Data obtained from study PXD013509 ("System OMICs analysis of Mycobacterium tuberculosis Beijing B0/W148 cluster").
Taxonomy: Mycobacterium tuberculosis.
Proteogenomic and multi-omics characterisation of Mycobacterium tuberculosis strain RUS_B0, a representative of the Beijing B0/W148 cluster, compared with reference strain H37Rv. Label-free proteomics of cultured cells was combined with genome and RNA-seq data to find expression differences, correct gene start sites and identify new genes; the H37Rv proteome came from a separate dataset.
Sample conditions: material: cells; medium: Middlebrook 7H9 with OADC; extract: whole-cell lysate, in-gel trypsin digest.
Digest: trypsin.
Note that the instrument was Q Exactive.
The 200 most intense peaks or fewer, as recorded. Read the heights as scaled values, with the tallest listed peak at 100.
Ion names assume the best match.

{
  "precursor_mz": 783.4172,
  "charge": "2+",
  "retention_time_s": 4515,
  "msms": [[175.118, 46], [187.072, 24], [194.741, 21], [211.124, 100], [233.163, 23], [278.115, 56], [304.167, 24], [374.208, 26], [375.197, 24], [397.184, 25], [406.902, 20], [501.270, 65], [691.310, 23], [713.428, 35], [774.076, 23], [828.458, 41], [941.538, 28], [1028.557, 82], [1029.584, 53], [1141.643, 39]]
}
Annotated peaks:
175.118  y_1
278.115  b_3
501.270  y_5
713.428  y_7
828.458  y_8
941.538  y_9
1028.557  y_10
1141.643  y_11
Leading candidate: GGYFISLDVLPGTAR
Match confidence: confident
Error: -3.3 ppm; Bond coverage: 8 of 14; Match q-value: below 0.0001; Protein: Aspartate aminotransferase (Rv3722c, O69689); Position in protein: 346-360